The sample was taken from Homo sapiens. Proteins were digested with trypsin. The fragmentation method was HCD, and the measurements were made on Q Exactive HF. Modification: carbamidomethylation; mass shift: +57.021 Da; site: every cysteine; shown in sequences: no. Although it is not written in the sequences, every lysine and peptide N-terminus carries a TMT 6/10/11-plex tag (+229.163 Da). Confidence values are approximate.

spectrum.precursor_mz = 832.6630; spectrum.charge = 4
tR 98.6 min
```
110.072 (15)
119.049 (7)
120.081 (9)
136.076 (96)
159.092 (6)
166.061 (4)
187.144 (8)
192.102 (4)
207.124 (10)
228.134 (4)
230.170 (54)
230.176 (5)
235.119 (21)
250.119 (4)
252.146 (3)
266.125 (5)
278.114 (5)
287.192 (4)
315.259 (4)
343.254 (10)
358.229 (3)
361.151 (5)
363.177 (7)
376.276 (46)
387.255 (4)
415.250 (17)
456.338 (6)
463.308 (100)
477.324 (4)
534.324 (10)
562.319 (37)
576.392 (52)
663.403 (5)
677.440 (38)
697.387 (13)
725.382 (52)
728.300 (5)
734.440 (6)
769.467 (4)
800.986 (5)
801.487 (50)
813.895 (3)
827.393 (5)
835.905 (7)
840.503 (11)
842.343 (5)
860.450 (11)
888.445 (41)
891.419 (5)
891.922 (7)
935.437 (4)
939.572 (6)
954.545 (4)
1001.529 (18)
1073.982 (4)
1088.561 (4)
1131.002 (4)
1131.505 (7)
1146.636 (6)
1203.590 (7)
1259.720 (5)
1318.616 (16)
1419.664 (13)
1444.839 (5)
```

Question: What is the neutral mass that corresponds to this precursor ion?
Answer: Mass (neutral) 3326.623 Da, computed as (m/z − 1.00728) × 4.

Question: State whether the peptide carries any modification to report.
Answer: No modification to report.

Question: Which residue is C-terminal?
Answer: Lysine, written K.

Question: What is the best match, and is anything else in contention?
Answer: GQFYYISDDTPHQSYDNLNYTLSK (99%)

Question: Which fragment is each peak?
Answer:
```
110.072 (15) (imm(H))
119.049 (7) (?)
120.081 (9) (imm(F))
136.076 (96) (imm(Y))
159.092 (6) (?)
166.061 (4) (?)
187.144 (8) (?)
192.102 (4) (?)
207.124 (10) (internal PH-CO)
228.134 (4) (internal NL)
230.170 (54) (intact tag)
230.176 (5) (?)
235.119 (21) (internal PH)
250.119 (4) (internal NY-CO)
252.146 (3) (?)
266.125 (5) (internal HQ)
278.114 (5) (internal NY)
287.192 (4) (b1)
315.259 (4) (?)
343.254 (10) (?)
358.229 (3) (?)
361.151 (5) (?)
363.177 (7) (internal PHQ)
376.276 (46) (y1)
387.255 (4) (a2)
415.250 (17) (b2)
456.338 (6) (?)
463.308 (100) (y2)
477.324 (4) (?)
534.324 (10) (y7++)
562.319 (37) (b3)
576.392 (52) (y3)
663.403 (5) (?)
677.440 (38) (y4)
697.387 (13) (a4)
725.382 (52) (b4)
728.300 (5) (internal PHQSYD)
734.440 (6) (?)
769.467 (4) (?)
800.986 (5) (?)
801.487 (50) (?)
813.895 (3) (?)
827.393 (5) (b12++)
835.905 (7) (?)
840.503 (11) (y5)
842.343 (5) (?)
860.450 (11) (a5)
888.445 (41) (b5)
891.419 (5) (b13++)
891.922 (7) (b13++ isotope)
935.437 (4) (?)
939.572 (6) (?)
954.545 (4) (y6)
1001.529 (18) (b6)
1073.982 (4) (b16++)
1088.561 (4) (b7)
1131.002 (4) (b17++)
1131.505 (7) (b17++ isotope)
1146.636 (6) (?)
1203.590 (7) (b8)
1259.720 (5) (?)
1318.616 (16) (b9)
1419.664 (13) (b10)
1444.839 (5) (?)
```

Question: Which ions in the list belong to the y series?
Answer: y1, y2, y3, y4, y5, y6 and y7.

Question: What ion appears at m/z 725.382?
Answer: m/z 725.382 is identified as b4, representing the first 4 residues (GQFY), charge 1+.

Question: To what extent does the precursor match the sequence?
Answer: Calculated m/z 832.6607 implies an error of +2.8 ppm.

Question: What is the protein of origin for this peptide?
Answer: 3 beta-hydroxysteroid dehydrogenase/Delta 5-->4-isomerase type 1 (HSD3B1, P14060), residues 251 to 274.